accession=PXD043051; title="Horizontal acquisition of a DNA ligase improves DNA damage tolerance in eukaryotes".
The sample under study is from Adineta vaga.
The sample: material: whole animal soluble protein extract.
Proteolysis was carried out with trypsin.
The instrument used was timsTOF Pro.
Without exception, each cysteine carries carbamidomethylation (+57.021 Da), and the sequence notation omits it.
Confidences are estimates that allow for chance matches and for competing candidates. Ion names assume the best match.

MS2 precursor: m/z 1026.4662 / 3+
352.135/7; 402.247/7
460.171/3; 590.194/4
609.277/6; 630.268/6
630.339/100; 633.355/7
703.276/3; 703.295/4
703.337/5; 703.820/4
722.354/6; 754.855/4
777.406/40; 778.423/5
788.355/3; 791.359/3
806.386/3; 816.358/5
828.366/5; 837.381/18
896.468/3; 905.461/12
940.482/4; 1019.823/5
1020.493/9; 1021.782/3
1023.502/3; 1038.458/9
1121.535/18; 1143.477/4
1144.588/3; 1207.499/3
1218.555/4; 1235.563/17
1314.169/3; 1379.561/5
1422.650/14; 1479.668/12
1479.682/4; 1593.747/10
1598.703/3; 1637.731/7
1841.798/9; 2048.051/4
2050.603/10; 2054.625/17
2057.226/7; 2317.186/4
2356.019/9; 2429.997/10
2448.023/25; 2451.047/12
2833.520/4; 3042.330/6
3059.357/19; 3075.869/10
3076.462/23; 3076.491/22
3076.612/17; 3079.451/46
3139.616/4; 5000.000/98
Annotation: 352.135 = b3, 402.247 = y3, 609.277 = b6, 630.339 = y5, 722.354 = b7, 777.406 = y6, 837.381 = b8, 905.461 = y7, 1020.493 = y8, 1038.458 = b10, 1121.535 = y9, 1218.555 = y10-H2O, 1422.650 = y11, 1479.668 = y12, 1598.703 = b16, 1841.798 = b18, 2356.019 = y21, 2429.997 = b23-H2O, 2448.023 = b23
Putative IDs:
1. YGMLGSIDSNTGDSSLGWDTDQFPMNLR (confident, 99%)
Formula: C131H197N35O47S2 | Mass error: +7.3 ppm | Share of listed intensity explained: 42% | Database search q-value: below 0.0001 | Residues whose order the peaks leave open: Y1-M3, L4-S6, S9-N10, T11-L16, P24-M25, N26-R28